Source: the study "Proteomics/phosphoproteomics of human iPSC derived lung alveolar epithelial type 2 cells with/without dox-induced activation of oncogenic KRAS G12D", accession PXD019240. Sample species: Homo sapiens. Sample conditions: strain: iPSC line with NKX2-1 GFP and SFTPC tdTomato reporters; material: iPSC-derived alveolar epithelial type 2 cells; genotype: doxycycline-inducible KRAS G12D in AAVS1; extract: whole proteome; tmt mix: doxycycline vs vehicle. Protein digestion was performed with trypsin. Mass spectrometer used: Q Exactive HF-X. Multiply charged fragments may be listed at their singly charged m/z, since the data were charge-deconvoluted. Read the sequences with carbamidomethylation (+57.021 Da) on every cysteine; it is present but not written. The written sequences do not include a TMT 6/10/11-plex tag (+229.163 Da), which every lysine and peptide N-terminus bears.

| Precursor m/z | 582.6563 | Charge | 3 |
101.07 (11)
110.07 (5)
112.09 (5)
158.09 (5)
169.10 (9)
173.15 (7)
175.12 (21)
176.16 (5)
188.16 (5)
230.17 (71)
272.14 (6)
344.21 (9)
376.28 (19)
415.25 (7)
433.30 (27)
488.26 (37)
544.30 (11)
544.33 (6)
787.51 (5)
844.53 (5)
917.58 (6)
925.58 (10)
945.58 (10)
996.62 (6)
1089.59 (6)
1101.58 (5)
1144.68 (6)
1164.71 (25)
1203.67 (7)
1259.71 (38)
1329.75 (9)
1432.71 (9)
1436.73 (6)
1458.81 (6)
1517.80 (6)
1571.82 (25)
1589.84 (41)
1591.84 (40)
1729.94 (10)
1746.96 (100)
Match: NAELEKDAQNR [confident]
Calculated monoisotopic mass: 1744.9474 Da
Bond coverage: 7 of 10
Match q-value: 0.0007
Protein: Transcriptional regulator QRICH1 (QRICH1, Q2TAL8)
Location: 490-500
Organism: Homo sapiens
Stretches of unproven order: E5-D7, Q9-N10
Peak annotations: Q immonium = 101.07; R-NH3 immonium = 112.09; y1-NH3 = 158.09; y1 = 175.12; intact tag = 230.17; y2-NH3 = 272.14; b1 = 344.21; b2 = 415.25; y4 = 488.26; b3 = 544.30; int(KDA) = 544.33; y7 = 1089.59; b8 = 1329.75